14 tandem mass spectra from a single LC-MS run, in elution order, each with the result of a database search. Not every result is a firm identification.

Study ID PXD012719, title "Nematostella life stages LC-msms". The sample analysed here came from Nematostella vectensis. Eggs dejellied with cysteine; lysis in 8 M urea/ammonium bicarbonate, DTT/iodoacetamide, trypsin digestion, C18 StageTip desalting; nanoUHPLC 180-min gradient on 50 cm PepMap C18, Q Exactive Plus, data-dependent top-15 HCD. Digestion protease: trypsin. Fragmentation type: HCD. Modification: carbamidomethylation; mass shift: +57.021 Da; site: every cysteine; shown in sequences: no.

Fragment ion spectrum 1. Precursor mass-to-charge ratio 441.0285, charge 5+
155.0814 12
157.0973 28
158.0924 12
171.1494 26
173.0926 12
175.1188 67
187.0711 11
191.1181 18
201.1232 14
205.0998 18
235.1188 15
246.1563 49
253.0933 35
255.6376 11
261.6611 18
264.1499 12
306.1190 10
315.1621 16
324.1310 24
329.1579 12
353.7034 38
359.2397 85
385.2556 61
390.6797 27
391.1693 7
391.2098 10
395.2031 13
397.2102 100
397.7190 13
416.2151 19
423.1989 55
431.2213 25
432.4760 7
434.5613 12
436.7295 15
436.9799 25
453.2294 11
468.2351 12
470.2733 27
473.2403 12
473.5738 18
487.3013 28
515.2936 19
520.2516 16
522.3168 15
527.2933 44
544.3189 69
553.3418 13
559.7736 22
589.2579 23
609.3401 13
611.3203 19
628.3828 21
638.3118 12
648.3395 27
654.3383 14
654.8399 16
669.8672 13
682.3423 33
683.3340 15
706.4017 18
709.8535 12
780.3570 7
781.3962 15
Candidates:
1) EAYKDASAKAEELSPSHPIR via the M+2 peak - probable
Peak assignments: [(175.1188, "y1"), (385.2556, "y3"), (353.7034, "y6++"), (589.2579, "b5-H2O"), (706.4017, "y6"), (261.6611, "y4++"), (522.3168, "y4"), (158.0924, "y1-NH3"), (173.0926, "a2")]

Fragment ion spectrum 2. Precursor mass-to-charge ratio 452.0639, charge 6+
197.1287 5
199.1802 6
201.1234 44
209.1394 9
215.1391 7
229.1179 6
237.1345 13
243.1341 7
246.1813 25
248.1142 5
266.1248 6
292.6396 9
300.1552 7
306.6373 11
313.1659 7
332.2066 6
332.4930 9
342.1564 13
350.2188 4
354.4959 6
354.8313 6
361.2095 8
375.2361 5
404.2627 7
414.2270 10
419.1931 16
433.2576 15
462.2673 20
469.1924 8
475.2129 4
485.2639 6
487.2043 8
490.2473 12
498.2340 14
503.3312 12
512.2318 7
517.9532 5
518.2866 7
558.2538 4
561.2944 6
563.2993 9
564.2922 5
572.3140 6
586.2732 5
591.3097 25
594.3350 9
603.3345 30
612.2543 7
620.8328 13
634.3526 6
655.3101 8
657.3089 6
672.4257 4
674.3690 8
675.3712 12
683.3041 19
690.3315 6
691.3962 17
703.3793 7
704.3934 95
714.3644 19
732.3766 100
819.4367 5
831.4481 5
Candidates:
1) RCGTHAPGWMVGAHPTVAQGMVTRK via the M+2 peak - probable
Peak assignments: [(683.3041, "b6"), (691.3962, "y6"), (419.1931, "b8++"), (342.1564, "b6++"), (503.3312, "y4"), (675.3712, "y6-NH3 isotope"), (306.6373, "b5++"), (594.3350, "y11++"), (674.3690, "y6-NH3"), (655.3101, "a6"), (404.2627, "y3"), (512.2318, "b9++"), (518.2866, "y15+++ isotope"), (517.9532, "y15+++"), (475.2129, "b4")]

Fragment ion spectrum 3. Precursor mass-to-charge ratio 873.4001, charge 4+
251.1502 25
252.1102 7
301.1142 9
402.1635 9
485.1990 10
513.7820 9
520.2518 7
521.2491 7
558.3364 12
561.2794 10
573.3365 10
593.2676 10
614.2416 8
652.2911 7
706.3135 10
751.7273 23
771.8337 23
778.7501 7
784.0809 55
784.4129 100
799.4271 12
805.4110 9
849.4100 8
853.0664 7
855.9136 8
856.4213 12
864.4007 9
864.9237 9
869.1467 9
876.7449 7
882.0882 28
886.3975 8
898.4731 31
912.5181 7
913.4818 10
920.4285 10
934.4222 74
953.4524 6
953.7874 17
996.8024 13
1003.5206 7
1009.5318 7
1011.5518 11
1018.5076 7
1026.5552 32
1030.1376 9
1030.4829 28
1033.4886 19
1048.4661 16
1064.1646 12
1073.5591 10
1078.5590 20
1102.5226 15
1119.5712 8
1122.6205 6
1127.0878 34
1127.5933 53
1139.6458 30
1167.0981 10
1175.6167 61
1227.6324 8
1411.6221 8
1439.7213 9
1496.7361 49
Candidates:
1) DANTTEVDPDTKHPVVIDMPEHNPGQMGGTMR via the M+1 peak - probable
Peak assignments: [(934.4222, "y9"), (882.0882, "y24+++"), (771.8337, "y14++"), (1033.4886, "y19++"), (953.7874, "y26+++ isotope"), (1048.4661, "y10"), (485.1990, "b5-H2O"), (920.4285, "y25+++"), (706.3135, "y13++"), (593.2676, "y11++"), (402.1635, "b4"), (301.1142, "b3"), (614.2416, "b6-H2O"), (1411.6221, "y13"), (521.2491, "y5"), (652.2911, "y6"), (953.4524, "y26+++")]

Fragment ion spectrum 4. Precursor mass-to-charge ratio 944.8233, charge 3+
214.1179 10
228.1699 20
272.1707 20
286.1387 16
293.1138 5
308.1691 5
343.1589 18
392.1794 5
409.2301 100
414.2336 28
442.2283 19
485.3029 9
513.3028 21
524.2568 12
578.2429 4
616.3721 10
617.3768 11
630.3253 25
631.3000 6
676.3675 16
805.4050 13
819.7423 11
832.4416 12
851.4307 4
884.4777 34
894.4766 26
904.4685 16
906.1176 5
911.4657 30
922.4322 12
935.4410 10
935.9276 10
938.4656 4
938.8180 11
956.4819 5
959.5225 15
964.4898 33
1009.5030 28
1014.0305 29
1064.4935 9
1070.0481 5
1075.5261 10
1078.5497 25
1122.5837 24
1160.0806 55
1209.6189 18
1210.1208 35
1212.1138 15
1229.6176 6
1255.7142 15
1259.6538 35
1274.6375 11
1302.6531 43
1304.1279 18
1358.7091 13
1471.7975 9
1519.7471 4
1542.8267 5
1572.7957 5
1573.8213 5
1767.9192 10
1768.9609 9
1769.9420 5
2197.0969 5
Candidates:
1) VKGEVYEVCPQALVHLDKLEDHPR via the M+1 peak - confident
Peak assignments: [(409.2301, "y3"), (1160.0806, "y19++"), (1302.6531, "y22++"), (1210.1208, "y20++ isotope"), (1259.6538, "y10"), (884.4777, "y15++"), (964.4898, "y16++"), (911.4657, "y23+++"), (1014.0305, "y17++"), (1009.5030, "y8"), (414.2336, "b4"), (894.4766, "y7"), (1078.5497, "y18++"), (630.3253, "y10++"), (1122.5837, "y9"), (513.3028, "b5"), (272.1707, "y2"), (228.1699, "b2"), (1209.6189, "y20++"), (904.4685, "b8"), (676.3675, "b6"), (286.1387, "internal GEV"), (1212.1138, "b21++"), (805.4050, "b7"), (1358.7091, "y11"), (524.2568, "y4"), (938.8180, "p-NH3+++"), (1767.9192, "y15"), (1471.7975, "y12"), (1064.4935, "b9"), (485.3029, "a5"), (1070.0481, "y18-NH3++"), (392.1794, "internal EVY"), (293.1138, "internal YE"), (1572.7957, "b14"), (1542.8267, "y13")]

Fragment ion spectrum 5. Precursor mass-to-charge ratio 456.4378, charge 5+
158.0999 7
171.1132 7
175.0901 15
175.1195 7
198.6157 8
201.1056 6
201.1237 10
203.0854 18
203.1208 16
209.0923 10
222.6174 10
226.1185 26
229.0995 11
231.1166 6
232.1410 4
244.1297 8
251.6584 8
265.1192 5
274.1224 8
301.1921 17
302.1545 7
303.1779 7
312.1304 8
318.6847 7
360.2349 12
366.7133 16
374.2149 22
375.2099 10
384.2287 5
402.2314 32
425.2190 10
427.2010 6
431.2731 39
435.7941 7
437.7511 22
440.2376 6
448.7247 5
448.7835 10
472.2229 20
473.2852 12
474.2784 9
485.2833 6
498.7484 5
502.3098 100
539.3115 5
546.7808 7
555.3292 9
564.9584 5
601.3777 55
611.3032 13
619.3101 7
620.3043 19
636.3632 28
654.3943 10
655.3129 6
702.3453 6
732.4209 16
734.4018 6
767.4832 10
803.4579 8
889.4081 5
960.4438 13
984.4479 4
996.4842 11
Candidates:
1) DKPMLSSHLTEYAAMVAAGRK via the M+2 peak - confident
Peak assignments: [(502.3098, "y5"), (601.3777, "y6"), (431.2731, "y4"), (402.2314, "y8++"), (226.1185, "b2-H2O"), (437.7511, "y9++"), (472.2229, "b4"), (620.3043, "b11++"), (203.0854, "internal AM"), (301.1921, "y6++"), (203.1208, "internal MV-CO"), (366.7133, "y7++"), (732.4209, "y7"), (175.0901, "internal AM-CO"), (611.3032, "b11-H2O++"), (360.2349, "y3"), (229.0995, "internal PM"), (201.1237, "internal LS"), (803.4579, "y8"), (274.1224, "internal AAM"), (244.1297, "b2"), (312.1304, "internal SSH"), (251.6584, "y5++"), (171.1132, "internal VA"), (302.1545, "internal AMV"), (546.7808, "b10-H2O++"), (485.2833, "y5-NH3"), (655.3129, "b6-NH3"), (201.1056, "internal PM-CO"), (231.1166, "internal MV")]

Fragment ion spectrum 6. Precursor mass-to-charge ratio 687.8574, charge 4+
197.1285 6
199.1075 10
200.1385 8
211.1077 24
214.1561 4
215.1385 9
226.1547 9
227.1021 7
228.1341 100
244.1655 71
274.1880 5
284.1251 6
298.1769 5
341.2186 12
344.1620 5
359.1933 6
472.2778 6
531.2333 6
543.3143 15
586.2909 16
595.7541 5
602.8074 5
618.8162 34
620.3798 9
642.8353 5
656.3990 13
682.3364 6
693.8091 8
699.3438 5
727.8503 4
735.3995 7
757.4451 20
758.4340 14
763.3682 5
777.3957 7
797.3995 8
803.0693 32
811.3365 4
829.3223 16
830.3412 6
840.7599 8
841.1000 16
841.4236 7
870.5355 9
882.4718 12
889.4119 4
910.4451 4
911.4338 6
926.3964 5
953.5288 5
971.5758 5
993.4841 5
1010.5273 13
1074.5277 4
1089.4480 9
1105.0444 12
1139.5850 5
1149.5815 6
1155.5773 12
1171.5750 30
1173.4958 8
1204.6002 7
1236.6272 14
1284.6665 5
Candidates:
1) VQIPTGEFRPVTGEPEGAFDFTKPK via the M+1 peak - probable
Peak assignments: [(228.1341, "b2"), (244.1655, "y2"), (618.8162, "y11++"), (803.0693, "y22+++"), (211.1077, "b2-NH3"), (841.1000, "y23+++ isotope"), (1236.6272, "y11"), (1010.5273, "y9"), (882.4718, "y7"), (1105.0444, "y20++"), (341.2186, "b3"), (1155.5773, "y21++"), (199.1075, "internal PT"), (226.1547, "y2-H2O"), (620.3798, "y5"), (840.7599, "y23+++"), (200.1385, "a2"), (735.3995, "y6"), (227.1021, "internal EP"), (284.1251, "internal GEP"), (197.1285, "internal PV"), (1139.5850, "y10"), (298.1769, "internal PVT")]

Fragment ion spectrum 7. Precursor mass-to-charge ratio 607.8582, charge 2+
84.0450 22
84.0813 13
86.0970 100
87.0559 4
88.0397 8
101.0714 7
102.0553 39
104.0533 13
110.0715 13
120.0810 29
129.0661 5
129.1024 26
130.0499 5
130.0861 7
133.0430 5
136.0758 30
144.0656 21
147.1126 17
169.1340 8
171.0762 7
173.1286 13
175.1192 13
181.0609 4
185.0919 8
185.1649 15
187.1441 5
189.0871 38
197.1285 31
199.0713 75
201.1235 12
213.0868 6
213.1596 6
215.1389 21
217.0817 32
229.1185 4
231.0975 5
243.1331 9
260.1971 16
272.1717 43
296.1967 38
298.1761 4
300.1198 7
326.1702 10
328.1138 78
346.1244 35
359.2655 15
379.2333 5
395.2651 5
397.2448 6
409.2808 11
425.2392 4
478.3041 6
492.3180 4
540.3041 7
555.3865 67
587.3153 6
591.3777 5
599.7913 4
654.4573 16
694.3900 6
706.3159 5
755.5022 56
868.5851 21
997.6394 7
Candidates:
1) DTEITVPVVLK via the M+1 peak - confident
Peak assignments: [(86.0970, "imm. L/I"), (328.1138, "b3-H2O"), (199.0713, "b2-H2O"), (555.3865, "y5"), (755.5022, "y7"), (102.0553, "imm. E"), (296.1967, "internal VPV"), (189.0871, "a2"), (346.1244, "b3"), (217.0817, "b2"), (197.1285, "internal VP"), (129.1024, "y1-H2O"), (84.0450, "imm. E-H2O"), (215.1389, "internal IT"), (868.5851, "y8"), (147.1126, "y1"), (654.4573, "y6"), (260.1971, "y2"), (359.2655, "y3"), (185.1649, "internal VL-CO"), (173.1286, "internal TV-CO"), (84.0813, "imm. K-NH3"), (201.1235, "internal TV"), (409.2808, "internal PVVL"), (243.1331, "internal EI"), (169.1340, "internal VP-CO"), (88.0397, "a1"), (130.0861, "y1-NH3"), (213.1596, "internal VL"), (213.0868, "internal TE-H2O"), (397.2448, "internal TVPV"), (231.0975, "internal TE"), (395.2651, "internal VPVV"), (187.1441, "internal IT-CO"), (298.1761, "internal TVP")]

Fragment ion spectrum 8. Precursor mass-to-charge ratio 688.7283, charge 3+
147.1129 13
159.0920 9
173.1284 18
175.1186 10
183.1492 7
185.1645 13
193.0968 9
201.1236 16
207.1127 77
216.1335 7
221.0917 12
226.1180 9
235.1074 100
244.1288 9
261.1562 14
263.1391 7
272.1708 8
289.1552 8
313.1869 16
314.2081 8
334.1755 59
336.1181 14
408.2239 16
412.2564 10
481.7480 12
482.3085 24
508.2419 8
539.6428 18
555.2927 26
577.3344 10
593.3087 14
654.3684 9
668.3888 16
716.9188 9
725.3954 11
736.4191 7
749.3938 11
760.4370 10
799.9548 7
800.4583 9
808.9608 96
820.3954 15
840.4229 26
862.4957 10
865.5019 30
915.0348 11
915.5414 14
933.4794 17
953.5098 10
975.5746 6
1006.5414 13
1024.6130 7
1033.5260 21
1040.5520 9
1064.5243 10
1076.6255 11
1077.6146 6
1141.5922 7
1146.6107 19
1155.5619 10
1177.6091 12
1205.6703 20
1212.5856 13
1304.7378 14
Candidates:
1) AYVLPSKVETLLRPYWK via the M+1 peak - confident
Peak assignments: [(235.1074, "b2"), (808.9608, "y13++"), (207.1127, "a2"), (334.1755, "b3"), (865.5019, "y14++"), (1205.6703, "y9"), (313.1869, "internal PSK"), (593.3087, "y4"), (1304.7378, "y10"), (915.5414, "y15++ isotope"), (147.1129, "y1"), (915.0348, "y15++"), (1076.6255, "y8"), (760.4370, "y12++"), (412.2564, "internal PSKV"), (862.4957, "y6"), (577.3344, "y14+++"), (800.4583, "y13-H2O++ isotope"), (159.0920, "imm. W"), (716.9188, "y11++"), (216.1335, "internal SK"), (263.1391, "internal YV"), (799.9548, "y13-H2O++"), (975.5746, "y7")]

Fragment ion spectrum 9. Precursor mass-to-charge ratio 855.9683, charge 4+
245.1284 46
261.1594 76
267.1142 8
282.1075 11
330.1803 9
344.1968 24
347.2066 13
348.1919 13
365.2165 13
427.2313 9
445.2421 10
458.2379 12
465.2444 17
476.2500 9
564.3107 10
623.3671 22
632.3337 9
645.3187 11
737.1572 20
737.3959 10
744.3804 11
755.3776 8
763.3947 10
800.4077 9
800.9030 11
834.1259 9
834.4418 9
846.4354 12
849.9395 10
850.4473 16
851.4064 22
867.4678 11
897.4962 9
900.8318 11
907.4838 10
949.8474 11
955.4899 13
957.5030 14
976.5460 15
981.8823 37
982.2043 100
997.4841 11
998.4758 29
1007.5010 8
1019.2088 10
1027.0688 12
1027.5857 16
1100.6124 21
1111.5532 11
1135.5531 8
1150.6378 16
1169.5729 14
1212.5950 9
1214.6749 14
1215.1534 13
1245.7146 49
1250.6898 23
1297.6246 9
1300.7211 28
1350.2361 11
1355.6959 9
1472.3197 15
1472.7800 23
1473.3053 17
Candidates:
1) FLSQPFVTAEVFTGHDGKLVPLKETIVGFNK via the M+2 peak - probable
Peak assignments: [(261.1594, "b2"), (1245.7146, "y11"), (981.8823, "y27+++"), (1300.7211, "y24++"), (344.1968, "internal PFV"), (623.3671, "y11++"), (1100.6124, "y20++"), (465.2444, "y4"), (976.5460, "y18++"), (1472.3197, "y27++"), (1214.6749, "y22++"), (348.1919, "b3"), (458.2379, "b4-H2O"), (1027.0688, "y19++"), (867.4678, "y24+++"), (645.3187, "internal PFVTAE"), (1350.2361, "y25++"), (907.4838, "y8"), (445.2421, "y8-H2O++"), (564.3107, "y5"), (476.2500, "b4"), (330.1803, "b3-H2O")]

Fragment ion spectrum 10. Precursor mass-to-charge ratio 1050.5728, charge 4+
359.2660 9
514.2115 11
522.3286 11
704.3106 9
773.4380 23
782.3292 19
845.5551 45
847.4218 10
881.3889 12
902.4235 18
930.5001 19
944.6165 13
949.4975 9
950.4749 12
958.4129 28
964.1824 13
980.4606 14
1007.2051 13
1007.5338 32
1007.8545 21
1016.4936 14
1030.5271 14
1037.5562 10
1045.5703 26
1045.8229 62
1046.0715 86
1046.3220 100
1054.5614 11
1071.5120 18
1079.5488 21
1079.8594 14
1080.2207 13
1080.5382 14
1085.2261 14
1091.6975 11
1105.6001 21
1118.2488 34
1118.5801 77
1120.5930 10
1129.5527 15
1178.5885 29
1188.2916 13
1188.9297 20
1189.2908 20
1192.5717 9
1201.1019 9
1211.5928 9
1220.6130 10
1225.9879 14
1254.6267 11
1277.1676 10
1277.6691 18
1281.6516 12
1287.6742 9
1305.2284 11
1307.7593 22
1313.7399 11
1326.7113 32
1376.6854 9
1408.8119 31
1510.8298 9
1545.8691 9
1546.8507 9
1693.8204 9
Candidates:
1) VVDRPGYYVEPTIVTGLKHDAEIVHTESFVPILYVLK via the M+2 peak - confident
Peak assignments: [(1046.3220, "p-NH3++++ 2nd isotope"), (1046.0715, "p-NH3++++ isotope"), (1118.5801, "b30+++ isotope"), (1045.8229, "p-NH3++++"), (845.5551, "y7"), (1118.2488, "b30+++"), (1326.7113, "b24++"), (1408.8119, "y12"), (1178.5885, "b10"), (1045.5703, "p-H2O++++"), (773.4380, "y13++"), (1307.7593, "y11"), (1105.6001, "y19++"), (930.5001, "b17++"), (1277.6691, "b23++ isotope"), (1225.9879, "b33+++"), (1085.2261, "b29+++"), (944.6165, "y8"), (964.1824, "b26+++"), (1188.2916, "b32+++"), (950.4749, "b8"), (1054.5614, "b19-NH3++"), (1305.2284, "y23++"), (522.3286, "y4"), (1091.6975, "y9"), (1277.1676, "b23++"), (1120.5930, "b20++"), (1376.6854, "b12"), (1545.8691, "y13"), (359.2660, "y3")]

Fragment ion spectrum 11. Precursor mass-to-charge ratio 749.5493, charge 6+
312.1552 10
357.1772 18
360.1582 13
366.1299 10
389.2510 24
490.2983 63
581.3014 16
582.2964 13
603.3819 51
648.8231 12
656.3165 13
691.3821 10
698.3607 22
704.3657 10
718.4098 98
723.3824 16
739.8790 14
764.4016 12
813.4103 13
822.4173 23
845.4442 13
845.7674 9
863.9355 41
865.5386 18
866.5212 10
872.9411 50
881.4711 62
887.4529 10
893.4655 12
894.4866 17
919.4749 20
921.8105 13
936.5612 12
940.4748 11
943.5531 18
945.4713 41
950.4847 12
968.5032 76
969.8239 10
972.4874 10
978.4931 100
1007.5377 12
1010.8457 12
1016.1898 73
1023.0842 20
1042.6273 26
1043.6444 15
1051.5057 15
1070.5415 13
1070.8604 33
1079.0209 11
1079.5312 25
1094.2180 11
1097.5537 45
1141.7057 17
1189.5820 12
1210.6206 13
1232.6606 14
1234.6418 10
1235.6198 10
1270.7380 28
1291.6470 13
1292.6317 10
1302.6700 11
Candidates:
1) KVAAHIGSEHHEVTFTPEEGIQALHDVIYALESYDITTIR via the M+2 peak - probable
Peak assignments: [(978.4931, "b27+++"), (718.4098, "y6"), (968.5032, "y8"), (1016.1898, "b28+++"), (490.2983, "y4"), (881.4711, "y7"), (603.3819, "y5"), (872.9411, "b16++"), (1097.5537, "y9"), (945.4713, "b26+++"), (863.9355, "b16-H2O++"), (1079.5312, "y9-H2O"), (389.2510, "y3"), (822.4173, "b15++"), (698.3607, "b13++"), (739.8790, "b14-H2O++"), (813.4103, "b15-H2O++"), (1070.5415, "b29+++"), (582.2964, "b16+++"), (1210.6206, "y10"), (1291.6470, "b24++"), (648.8231, "b12++"), (950.4847, "y8-H2O"), (1079.0209, "b20++"), (1094.2180, "b30+++"), (366.1299, "internal SYD")]

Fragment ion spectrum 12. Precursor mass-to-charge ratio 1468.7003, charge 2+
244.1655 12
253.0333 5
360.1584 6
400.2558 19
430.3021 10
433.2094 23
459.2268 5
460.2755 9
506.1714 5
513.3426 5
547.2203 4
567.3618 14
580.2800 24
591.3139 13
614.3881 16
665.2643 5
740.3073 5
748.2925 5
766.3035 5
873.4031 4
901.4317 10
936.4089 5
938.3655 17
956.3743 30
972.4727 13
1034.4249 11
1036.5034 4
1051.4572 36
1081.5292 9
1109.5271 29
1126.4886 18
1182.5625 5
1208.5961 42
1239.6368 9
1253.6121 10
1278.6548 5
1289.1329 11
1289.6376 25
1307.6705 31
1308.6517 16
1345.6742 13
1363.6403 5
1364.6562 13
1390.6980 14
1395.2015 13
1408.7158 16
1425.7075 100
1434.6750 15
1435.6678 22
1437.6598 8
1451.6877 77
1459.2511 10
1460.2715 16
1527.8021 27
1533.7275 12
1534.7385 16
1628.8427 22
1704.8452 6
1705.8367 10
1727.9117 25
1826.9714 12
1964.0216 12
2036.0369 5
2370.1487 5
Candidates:
1) GGIIMDVTNAEEAVVAENAGACAVMALEK via the M+3 peak - possible
2) GGIIMDVTNAEEAVVAEN[+0.9840]AGACAVMALEK via the M+2 peak - unlikely
3) GGIIMDVTN[+0.9840]AEEAVVAENAGACAVMALEK via the M+2 peak - unlikely
Peak assignments, taking the likeliest candidate: [(1435.6678, "y14 isotope"), (1534.7385, "y15 isotope"), (1434.6750, "y14"), (972.4727, "b10"), (591.3139, "y5"), (1533.7275, "y15"), (901.4317, "b9"), (460.2755, "y4"), (1363.6403, "y13")]

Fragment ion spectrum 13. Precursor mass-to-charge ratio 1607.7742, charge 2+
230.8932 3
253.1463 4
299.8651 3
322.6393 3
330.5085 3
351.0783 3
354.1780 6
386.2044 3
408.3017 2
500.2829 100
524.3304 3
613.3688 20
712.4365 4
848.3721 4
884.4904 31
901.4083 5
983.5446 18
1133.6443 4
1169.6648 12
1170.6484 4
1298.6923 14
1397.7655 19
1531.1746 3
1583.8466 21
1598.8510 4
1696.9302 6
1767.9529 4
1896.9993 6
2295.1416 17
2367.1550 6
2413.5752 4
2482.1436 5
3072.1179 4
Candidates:
1) TLGCTSLDAPDDAEALWVESVVGDVLPQQK via the M+1 peak - probable
Peak assignments: [(500.2829, "y4"), (884.4904, "y8"), (1583.8466, "y14"), (613.3688, "y5"), (1397.7655, "y13"), (983.5446, "y9"), (2295.1416, "y21"), (1298.6923, "y12"), (1169.6648, "y11"), (1696.9302, "y15"), (1896.9993, "y17"), (354.1780, "internal PQQ"), (901.4083, "b9-H2O"), (712.4365, "y6"), (1767.9529, "y16"), (848.3721, "b8"), (386.2044, "y3-NH3")]

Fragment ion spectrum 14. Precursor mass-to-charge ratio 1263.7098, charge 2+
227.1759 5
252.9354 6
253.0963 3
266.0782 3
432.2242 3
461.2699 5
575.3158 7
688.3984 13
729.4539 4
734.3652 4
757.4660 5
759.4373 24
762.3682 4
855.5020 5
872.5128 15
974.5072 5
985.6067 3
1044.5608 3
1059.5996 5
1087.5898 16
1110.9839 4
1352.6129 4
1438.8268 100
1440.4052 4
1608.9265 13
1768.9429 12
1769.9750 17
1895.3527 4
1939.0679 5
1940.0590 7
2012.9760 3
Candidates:
1) LLVGGFGLCGIPENLIIALNASGVK via the M+1 peak - confident
Peak assignments: [(1438.8268, "y14"), (759.4373, "y8"), (1087.5898, "b11"), (872.5128, "y9"), (688.3984, "y7"), (1608.9265, "y16"), (1768.9429, "y17"), (1940.0590, "y19 isotope"), (575.3158, "y6"), (1059.5996, "a11"), (1939.0679, "y19"), (461.2699, "y5"), (757.4660, "b8"), (855.5020, "y9-NH3"), (974.5072, "b10"), (227.1759, "b2"), (985.6067, "y10")]